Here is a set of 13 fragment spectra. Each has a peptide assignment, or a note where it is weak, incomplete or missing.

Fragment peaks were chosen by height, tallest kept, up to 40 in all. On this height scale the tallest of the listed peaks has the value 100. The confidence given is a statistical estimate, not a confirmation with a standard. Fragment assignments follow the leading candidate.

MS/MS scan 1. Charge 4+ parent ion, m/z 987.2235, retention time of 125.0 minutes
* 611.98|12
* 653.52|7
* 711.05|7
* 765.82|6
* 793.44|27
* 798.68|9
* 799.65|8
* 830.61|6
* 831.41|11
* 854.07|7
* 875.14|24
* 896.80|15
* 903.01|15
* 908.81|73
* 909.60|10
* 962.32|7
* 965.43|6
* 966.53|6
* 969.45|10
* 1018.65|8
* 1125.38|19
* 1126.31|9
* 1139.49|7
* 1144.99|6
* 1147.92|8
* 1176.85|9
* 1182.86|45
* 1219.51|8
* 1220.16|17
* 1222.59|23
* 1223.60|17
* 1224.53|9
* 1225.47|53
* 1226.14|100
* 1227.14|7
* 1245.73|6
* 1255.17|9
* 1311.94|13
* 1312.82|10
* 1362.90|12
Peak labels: {"611.98": "y9++", "854.07": "b12++", "875.14": "b20+++", "908.81": "b21+++", "965.43": "y7", "1018.65": "b15++", "1125.38": "y8", "1126.31": "y8 M+1", "1147.92": "b17++", "1219.51": "y20++ or b28-H2O+++", "1222.59": "y9", "1223.60": "y9 M+1", "1225.47": "b28+++", "1245.73": "b19-H2O++", "1311.94": "b20++"}
Peptide call: (tmtpro)-TQAHQGHWEEVVTLDEETLNTPC(cam)YC(cam)QLEPR isolated at M+1, 40%; or (tmtpro)-TQAHQGHWEEVVTLDEETLN(deam)TPC(cam)YC(cam)QLEPR, 35%; or (tmtpro)-TQAHQ(deam)GHWEEVVTLDEETLNTPC(cam)YC(cam)QLEPR, 5%; or (tmtpro)-TQ(deam)AHQGHWEEVVTLDEETLNTPC(cam)YC(cam)QLEPR, 5%
A deamidated peptide is hard to tell from a heavier isotope of the unmodified one.
Organism: Homo sapiens
Measured neutral mass: 3944.865 Da (M+1 peak)

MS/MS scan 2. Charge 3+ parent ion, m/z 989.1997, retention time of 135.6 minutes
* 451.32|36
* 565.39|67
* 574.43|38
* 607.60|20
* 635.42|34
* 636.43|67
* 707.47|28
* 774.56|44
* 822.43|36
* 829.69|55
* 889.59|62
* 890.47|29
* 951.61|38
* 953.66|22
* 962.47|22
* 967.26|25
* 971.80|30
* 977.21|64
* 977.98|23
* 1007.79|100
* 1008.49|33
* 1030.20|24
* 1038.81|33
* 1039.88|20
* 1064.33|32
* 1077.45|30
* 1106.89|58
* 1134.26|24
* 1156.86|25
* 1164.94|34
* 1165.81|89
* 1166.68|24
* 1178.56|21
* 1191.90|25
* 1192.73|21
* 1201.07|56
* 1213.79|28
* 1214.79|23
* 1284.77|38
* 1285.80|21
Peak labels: {"451.32": "y1", "565.39": "y2", "574.43": "b3", "607.60": "b9++", "636.43": "y3", "707.47": "y4", "774.56": "b5", "822.43": "y5", "829.69": "b14++", "889.59": "b6", "890.47": "b6 M+1", "951.61": "y6", "1007.79": "b17++", "1038.81": "y17++", "1164.94": "b20++", "1178.56": "y8", "1191.90": "b21-H2O++", "1201.07": "b21++", "1213.79": "b9", "1214.79": "b9 M+1", "1284.77": "b10", "1285.80": "b10 M+1"}
Peptide call: (tmtpro)-AVVSLDPNLATSNAENLEDAANK(tmtpro) isolated at M+1, 40%; or (tmtpro)-AVVSLDPNLATSN(deam)AENLEDAANK(tmtpro), 30%; or (tmtpro)-AVVSLDPN(deam)LATSNAENLEDAANK(tmtpro), 25%
A deamidated peptide is hard to tell from a heavier isotope of the unmodified one.
Organism: Homo sapiens
Measured neutral mass: 2964.577 Da (M+1 peak)

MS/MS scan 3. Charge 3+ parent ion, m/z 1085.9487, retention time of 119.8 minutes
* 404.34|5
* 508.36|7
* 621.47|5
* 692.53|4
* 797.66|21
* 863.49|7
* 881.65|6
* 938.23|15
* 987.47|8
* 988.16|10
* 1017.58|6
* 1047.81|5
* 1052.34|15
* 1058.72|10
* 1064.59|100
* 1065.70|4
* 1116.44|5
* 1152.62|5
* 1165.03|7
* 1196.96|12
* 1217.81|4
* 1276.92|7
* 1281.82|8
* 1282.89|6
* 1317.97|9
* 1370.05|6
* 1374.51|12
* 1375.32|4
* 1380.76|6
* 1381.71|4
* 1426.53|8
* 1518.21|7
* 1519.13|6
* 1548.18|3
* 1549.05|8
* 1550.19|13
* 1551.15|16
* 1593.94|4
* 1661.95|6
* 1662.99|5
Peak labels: {"404.34": "b1", "508.36": "y2", "621.47": "y3", "692.53": "y4", "797.66": "b9++", "863.49": "b5", "881.65": "b11++", "938.23": "b12++", "987.47": "b13++", "1047.81": "y15++", "1052.34": "b14++", "1064.59": "y8-NH3", "1065.70": "y8-NH3 M+1", "1116.44": "b16++", "1152.62": "y9", "1196.96": "y18++", "1276.92": "y19++", "1281.82": "y10", "1282.89": "y10 M+1", "1317.97": "b20++", "1370.05": "y21++", "1374.51": "b21++", "1380.76": "y11", "1381.71": "y11 M+1", "1426.53": "y22++", "1593.94": "b9", "1661.95": "y14"}
Peptide call: (tmtpro)-VLSVC(cam)PSNK(tmtpro)PAIVEAGGM(ox)QALGK(tmtpro) isolated at M+1, 90%; or (tmtpro)-VLSVC(cam)PSN(deam)K(tmtpro)PAIVEAGGM(ox)QALGK(tmtpro), 5%
A deamidated peptide is hard to tell from a heavier isotope of the unmodified one.
Mods: a TMTpro tag on the N-terminus, carbamidomethylation on C5, a TMTpro tag on K9, oxidation on M18 and a TMTpro tag on K23
Theoretical neutral mass: 3253.8348 Da
Share of listed intensity explained: 75%
Organism: Homo sapiens
Measured neutral mass: 3254.824 Da (M+1 peak)

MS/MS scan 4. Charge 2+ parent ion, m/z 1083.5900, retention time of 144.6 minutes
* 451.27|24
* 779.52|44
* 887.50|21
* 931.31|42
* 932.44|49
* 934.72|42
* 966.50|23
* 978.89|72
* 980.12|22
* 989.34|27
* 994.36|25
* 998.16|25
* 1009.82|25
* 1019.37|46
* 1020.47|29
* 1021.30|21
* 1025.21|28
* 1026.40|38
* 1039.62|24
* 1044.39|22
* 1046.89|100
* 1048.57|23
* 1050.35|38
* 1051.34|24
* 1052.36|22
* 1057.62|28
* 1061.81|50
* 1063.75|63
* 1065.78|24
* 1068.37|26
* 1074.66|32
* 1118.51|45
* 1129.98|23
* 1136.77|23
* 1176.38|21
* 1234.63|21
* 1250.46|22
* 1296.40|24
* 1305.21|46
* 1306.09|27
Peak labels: none
Peptide call: no confident match
Measured neutral mass: 2165.165 Da

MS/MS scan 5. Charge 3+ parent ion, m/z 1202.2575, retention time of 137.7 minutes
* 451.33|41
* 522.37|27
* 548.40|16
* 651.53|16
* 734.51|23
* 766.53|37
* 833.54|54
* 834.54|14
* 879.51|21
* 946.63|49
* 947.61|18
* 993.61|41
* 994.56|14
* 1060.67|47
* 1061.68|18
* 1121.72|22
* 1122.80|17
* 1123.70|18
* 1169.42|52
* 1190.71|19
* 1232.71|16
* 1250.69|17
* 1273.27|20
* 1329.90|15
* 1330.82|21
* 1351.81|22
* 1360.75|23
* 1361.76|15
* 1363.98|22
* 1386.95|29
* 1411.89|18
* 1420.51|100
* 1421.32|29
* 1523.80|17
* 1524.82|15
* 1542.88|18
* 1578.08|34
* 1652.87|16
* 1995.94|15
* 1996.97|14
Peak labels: {"451.33": "y1", "522.37": "y2", "548.40": "b3", "651.53": "y3", "734.51": "b4", "766.53": "y4", "833.54": "b5", "834.54": "b5 M+1", "879.51": "y5", "946.63": "b6", "947.61": "b6 M+1", "993.61": "y6", "994.56": "y6 M+1", "1060.67": "b7", "1061.68": "b7 M+1", "1121.72": "y7", "1122.80": "y7 M+1", "1169.42": "b18-H2O++", "1232.71": "b9", "1250.69": "y8", "1273.27": "y19++", "1329.90": "y20++", "1351.81": "y9", "1360.75": "b10", "1361.76": "b10 M+1", "1363.98": "b21++", "1386.95": "y21++", "1420.51": "b22++", "1523.80": "b11", "1524.82": "b11 M+1", "1578.08": "b25++", "1652.87": "b12", "1995.94": "b15", "1996.97": "b15 M+1"}
Peptide call: (tmtpro)-TAAWVLNN(deam)GQYEEDVEETEQNLDEAK(tmtpro), 75%; or (tmtpro)-TAAWVLN(deam)NGQYEEDVEETEQNLDEAK(tmtpro), 10%; or (tmtpro)-TAAWVLNNGQ(deam)YEEDVEETEQNLDEAK(tmtpro), 5%
Too few site-determining ions to place the modification firmly.
Organism: Homo sapiens
Measured neutral mass: 3603.751 Da

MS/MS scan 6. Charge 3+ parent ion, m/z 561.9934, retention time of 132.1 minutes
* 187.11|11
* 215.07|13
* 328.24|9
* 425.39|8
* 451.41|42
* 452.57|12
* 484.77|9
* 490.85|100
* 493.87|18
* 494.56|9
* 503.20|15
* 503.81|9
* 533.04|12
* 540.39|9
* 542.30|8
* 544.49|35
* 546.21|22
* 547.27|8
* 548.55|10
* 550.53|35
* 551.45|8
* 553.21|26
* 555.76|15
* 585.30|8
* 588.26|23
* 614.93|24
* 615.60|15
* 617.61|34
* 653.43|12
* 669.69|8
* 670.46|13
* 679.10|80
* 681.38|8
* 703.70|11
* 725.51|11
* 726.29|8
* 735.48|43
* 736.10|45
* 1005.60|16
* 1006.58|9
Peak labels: {"187.11": "a2", "215.07": "b2", "328.24": "b3", "425.39": "y5++", "451.41": "y1", "452.57": "y1 M+1", "484.77": "y6-H2O++ or y10-H2O+++", "490.85": "y10+++", "493.87": "y6++", "503.20": "b9++", "542.30": "y7-NH3++", "550.53": "y7++", "585.30": "b5", "614.93": "y8++", "617.61": "b11++", "679.10": "y9++", "735.48": "y10++", "1005.60": "b9", "1006.58": "b9 M+1"}
Peptide call: DVIQELHLGLDK(tmtpro), 99%
Mods: a TMTpro tag on K12
Theoretical neutral mass: 1682.9528 Da
Share of listed intensity explained: 61%
Organism: Homo sapiens
Measured neutral mass: 1682.958 Da

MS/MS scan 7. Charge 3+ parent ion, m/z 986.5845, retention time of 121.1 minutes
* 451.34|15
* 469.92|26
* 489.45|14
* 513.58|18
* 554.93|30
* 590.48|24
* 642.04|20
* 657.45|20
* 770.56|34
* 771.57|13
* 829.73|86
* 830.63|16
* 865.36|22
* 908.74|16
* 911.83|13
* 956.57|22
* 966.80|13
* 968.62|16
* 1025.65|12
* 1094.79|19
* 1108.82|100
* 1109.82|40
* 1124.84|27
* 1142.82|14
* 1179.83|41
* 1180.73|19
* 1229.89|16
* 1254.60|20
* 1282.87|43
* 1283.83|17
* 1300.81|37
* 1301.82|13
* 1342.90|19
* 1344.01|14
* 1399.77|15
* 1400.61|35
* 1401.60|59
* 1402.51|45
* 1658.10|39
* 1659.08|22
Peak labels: {"451.34": "y1", "489.45": "b2", "554.93": "y4++", "590.48": "y5++", "642.04": "b11-H2O++", "657.45": "b4", "770.56": "b5", "771.57": "b5 M+1", "829.73": "y9++", "865.36": "y10++", "908.74": "y11++", "956.57": "b7", "1025.65": "b8-H2O", "1094.79": "y15++", "1108.82": "y4", "1109.82": "y4 M+1", "1142.82": "b9", "1179.83": "y5", "1180.73": "y5 M+1", "1229.89": "b10", "1254.60": "b19++", "1300.81": "b11", "1301.82": "b11 M+1", "1342.90": "y6", "1344.01": "y6 M+1", "1658.10": "y9", "1659.08": "y9 M+1"}
Peptide call: (tmtpro)-PSPAISVSVSAPAFYAPQK(tmtpro)K(tmtpro), 98%
Mods: a TMTpro tag on the N-terminus, a TMTpro tag on K19 and a TMTpro tag on K20
Theoretical neutral mass: 2956.7208 Da
Share of listed intensity explained: 68%
Organism: Homo sapiens
Measured neutral mass: 2956.732 Da

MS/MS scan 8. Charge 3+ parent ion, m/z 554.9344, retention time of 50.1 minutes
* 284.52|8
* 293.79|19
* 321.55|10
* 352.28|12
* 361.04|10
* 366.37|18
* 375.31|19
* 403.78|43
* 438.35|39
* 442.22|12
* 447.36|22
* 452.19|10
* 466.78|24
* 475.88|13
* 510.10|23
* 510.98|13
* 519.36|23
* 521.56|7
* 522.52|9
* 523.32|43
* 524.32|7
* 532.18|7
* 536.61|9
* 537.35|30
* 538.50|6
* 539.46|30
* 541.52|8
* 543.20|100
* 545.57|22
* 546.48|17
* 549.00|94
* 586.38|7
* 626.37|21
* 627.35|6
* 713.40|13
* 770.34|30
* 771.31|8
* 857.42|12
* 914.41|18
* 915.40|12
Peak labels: {"293.79": "b3++", "375.31": "b4++", "403.78": "b5++", "442.22": "b1", "447.36": "b6++", "452.19": "y4", "466.78": "b7-H2O++", "475.88": "b7++", "519.36": "b8++", "539.46": "y11++", "549.00": "precursor-H2O+++", "586.38": "b3", "626.37": "y6", "627.35": "y6 M+1", "713.40": "y7", "770.34": "y8", "771.31": "y8 M+1", "857.42": "y9", "914.41": "y10", "915.40": "y10 M+1"}
Peptide call: (tmtpro)-HGSYGSGSSSGGYR, 99%
Mods: a TMTpro tag on the N-terminus
Theoretical neutral mass: 1661.7719 Da
Share of listed intensity explained: 52%
Organism: Homo sapiens
Measured neutral mass: 1661.781 Da

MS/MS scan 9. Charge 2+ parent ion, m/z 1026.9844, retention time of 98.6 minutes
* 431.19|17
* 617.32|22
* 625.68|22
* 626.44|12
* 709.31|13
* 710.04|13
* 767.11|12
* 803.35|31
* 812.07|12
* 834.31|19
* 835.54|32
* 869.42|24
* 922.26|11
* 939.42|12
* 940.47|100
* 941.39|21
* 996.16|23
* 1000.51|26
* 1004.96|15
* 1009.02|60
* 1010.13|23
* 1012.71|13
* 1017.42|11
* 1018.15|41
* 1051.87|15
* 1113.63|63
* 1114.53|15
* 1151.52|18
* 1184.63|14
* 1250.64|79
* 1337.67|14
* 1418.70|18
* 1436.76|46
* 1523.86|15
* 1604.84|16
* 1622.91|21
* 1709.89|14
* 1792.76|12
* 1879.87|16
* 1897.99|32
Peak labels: {"431.19": "y4", "617.32": "y6", "709.31": "b4", "803.35": "y8", "869.42": "b5", "940.47": "b6", "941.39": "b6 M+1", "1018.15": "precursor-H2O++", "1113.63": "y11", "1114.53": "y11 M+1", "1151.52": "b8", "1184.63": "y12", "1250.64": "b9", "1337.67": "b10", "1418.70": "b11-H2O", "1436.76": "b11", "1523.86": "b12", "1604.84": "b13-H2O", "1622.91": "b13", "1709.89": "b14", "1879.87": "b16-H2O", "1897.99": "b16"}
Peptide call: (tmtpro)-MSGEC(cam)APNVSVSVSTSH, 99%
Mods: a TMTpro tag on the N-terminus and carbamidomethylation on C5
Theoretical neutral mass: 2051.9577 Da
Share of listed intensity explained: 65%
Organism: Homo sapiens
Measured neutral mass: 2051.954 Da

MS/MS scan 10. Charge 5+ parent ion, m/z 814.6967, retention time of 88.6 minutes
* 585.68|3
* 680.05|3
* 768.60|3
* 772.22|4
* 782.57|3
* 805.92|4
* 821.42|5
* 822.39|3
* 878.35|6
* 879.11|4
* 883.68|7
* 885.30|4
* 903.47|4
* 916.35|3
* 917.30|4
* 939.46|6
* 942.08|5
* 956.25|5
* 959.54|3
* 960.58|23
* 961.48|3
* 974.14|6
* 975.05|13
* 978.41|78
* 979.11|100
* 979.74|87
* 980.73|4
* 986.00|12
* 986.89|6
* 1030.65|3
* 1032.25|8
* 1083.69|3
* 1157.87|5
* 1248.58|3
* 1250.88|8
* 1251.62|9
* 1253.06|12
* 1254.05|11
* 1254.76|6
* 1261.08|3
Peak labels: {"821.42": "y5", "822.39": "y5 M+1", "1157.87": "y13++"}
Peptide call: (tmtpro)-VEVK(tmtpro)EEK(tmtpro)PSVSK(tmtpro)EEK(tmtpro)PSVSK(tmtpro) isolated at M+1, 40%
Measured neutral mass: 4068.447 Da (M+1 peak)

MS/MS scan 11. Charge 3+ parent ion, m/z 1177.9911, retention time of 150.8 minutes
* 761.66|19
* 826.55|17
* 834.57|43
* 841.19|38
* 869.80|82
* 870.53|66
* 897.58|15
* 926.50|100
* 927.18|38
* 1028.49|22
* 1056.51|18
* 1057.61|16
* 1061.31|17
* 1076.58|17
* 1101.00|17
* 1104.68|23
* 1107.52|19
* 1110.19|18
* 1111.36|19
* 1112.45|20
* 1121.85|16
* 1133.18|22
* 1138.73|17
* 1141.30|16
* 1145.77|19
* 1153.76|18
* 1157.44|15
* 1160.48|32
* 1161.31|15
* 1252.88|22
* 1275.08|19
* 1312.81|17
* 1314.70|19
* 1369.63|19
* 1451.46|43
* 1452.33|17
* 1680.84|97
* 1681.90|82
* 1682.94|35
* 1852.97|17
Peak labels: {"826.55": "b5", "834.57": "b13++", "841.19": "y16++", "869.80": "b14++", "897.58": "b6 or y17++", "926.50": "b15++", "1028.49": "y9", "1061.31": "b18++", "1107.52": "b8-H2O", "1252.88": "b22++ or y24-H2O++", "1312.81": "y12", "1451.46": "b26++", "1680.84": "y16", "1681.90": "y16 M+1"}
Peptide call: (tmtpro)-SLAHLALN(deam)DVSLQALPGDVGNLANLVTLELR, 55%; or (tmtpro)-SLAHLALNDVSLQ(deam)ALPGDVGNLANLVTLELR, 25%
Too few site-determining ions to place the modification firmly.
Measured neutral mass: 3530.951 Da

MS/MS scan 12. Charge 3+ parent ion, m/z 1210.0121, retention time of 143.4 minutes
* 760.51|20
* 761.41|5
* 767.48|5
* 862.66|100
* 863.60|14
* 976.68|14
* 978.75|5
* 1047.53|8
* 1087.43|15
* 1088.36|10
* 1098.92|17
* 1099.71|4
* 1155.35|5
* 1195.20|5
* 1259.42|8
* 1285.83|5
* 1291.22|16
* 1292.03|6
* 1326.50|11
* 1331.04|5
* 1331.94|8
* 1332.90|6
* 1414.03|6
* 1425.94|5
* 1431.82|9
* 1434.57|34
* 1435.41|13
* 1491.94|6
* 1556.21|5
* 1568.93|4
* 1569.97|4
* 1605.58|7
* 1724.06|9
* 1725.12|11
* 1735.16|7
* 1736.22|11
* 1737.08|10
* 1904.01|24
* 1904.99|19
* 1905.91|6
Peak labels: {"760.51": "b4", "761.41": "b4 M+1", "862.66": "y13++", "976.68": "y6", "1047.53": "b7", "1098.92": "y17++", "1155.35": "y18++", "1285.83": "y9", "1291.22": "y21++", "1326.50": "b22++", "1431.82": "b11", "1434.57": "y24++", "1491.94": "y25++", "1556.21": "y26++", "1605.58": "y27++", "1724.06": "y13", "1725.12": "y13 M+1", "1904.01": "b15", "1904.99": "b15 M+1"}
Peptide call: (tmtpro)-LVQN(deam)GTEPSSLPFLDPNARPLVPEVSIK(tmtpro) isolated at M+1, 90%
Mods: a TMTpro tag on the N-terminus, deamidation on N4 and a TMTpro tag on K28
Theoretical neutral mass: 3626.0216 Da
Share of listed intensity explained: 68%
Organism: Homo sapiens
Measured neutral mass: 3627.014 Da (M+1 peak)

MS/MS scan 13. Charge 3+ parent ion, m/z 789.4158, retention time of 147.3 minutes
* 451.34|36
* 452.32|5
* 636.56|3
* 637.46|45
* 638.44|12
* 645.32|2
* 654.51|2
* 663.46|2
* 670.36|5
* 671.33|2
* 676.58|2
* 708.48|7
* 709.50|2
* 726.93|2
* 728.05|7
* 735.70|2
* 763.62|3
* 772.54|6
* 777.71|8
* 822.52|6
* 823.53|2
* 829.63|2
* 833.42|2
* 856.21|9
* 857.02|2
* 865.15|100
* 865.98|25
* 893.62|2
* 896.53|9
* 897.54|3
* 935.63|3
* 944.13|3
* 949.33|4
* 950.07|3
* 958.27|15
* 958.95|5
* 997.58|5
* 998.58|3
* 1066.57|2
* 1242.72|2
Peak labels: {"451.34": "y1", "452.32": "y1 M+1", "637.46": "y2", "638.44": "y2 M+1", "856.21": "b14-H2O++", "865.15": "b14++", "958.27": "b15++", "958.95": "y14++"}
Peptide call: (tmtpro)-GSTEGSVQSC(cam)NGLFWK(tmtpro) isolated at M+1, 30%; or (tmtpro)-EDC(cam)NVH(cam)SAASILASVK(tmtpro), 20%
More than one sequence is compatible with the scan.
Measured neutral mass: 2365.226 Da (M+1 peak)

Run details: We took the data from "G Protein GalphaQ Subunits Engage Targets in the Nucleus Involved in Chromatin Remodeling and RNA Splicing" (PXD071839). Taxonomy: Homo sapiens. Biotin labeling (500 µM, 1 h), streptavidin pulldown, on-bead trypsin digestion, TMT10plex labeling, high-pH reversed-phase fractionation into 8 fractions; nano-LC C18 on Orbitrap Fusion with multinotch SPS-MS3; Proteome Discoverer 2.4. Conditions of this sample: strain: HEK293A; material: cells; extract: streptavidin pulldown of biotinylated proteins; multiplexed conditions: Galphaq(Q209L)-TurboID, Galphaq(wild type)-TurboID, TurboID-CaaX control. Digestion enzyme: trypsin. MS2 spectra: CID, acquired on Orbitrap Fusion. Fragment tolerance: 0.5 m/z.